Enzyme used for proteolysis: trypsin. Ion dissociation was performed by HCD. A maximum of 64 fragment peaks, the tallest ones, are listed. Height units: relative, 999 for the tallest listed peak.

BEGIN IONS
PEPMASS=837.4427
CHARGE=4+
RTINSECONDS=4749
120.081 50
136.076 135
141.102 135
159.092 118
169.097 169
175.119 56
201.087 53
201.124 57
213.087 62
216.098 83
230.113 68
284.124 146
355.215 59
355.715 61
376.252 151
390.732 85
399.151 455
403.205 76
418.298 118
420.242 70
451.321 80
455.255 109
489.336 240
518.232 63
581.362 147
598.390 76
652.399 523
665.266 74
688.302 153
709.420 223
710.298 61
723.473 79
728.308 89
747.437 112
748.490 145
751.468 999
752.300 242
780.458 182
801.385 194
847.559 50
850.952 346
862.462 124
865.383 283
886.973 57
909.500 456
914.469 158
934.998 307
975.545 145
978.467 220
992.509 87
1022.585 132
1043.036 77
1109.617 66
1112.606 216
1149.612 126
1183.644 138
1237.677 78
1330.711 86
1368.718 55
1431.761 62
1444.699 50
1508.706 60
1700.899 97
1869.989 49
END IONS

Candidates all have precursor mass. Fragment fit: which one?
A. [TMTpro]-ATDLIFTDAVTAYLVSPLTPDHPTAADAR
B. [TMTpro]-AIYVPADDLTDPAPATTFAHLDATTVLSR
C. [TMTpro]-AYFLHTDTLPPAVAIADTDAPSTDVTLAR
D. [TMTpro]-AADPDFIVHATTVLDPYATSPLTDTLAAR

[TMTpro]-AIYVPADDLTDPAPATTFAHLDATTVLSR, labeled B.

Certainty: 0.99
Annotated peaks: y1 = 175.12; y7 = 747.44; y8 = 862.46; y9 = 975.55; y10 = 1112.61; y11 = 1183.64; y12 = 1330.71; y13 = 1431.76; y16 = 1700.90; y16^2 = 850.95; y18^2 = 935.00; y19^2 = 992.51; y20^2 = 1043.04; b1 = 376.25; b2 = 489.34; b3 = 652.40; b4 = 751.47; b8 = 1149.61; a4 = 723.47; internal PA-CO = 141.10; internal PA = 169.10; internal TV = 201.12; internal DP = 213.09; internal PAD = 284.12; internal PADD = 399.15; F immonium = 120.08; Y immonium = 136.08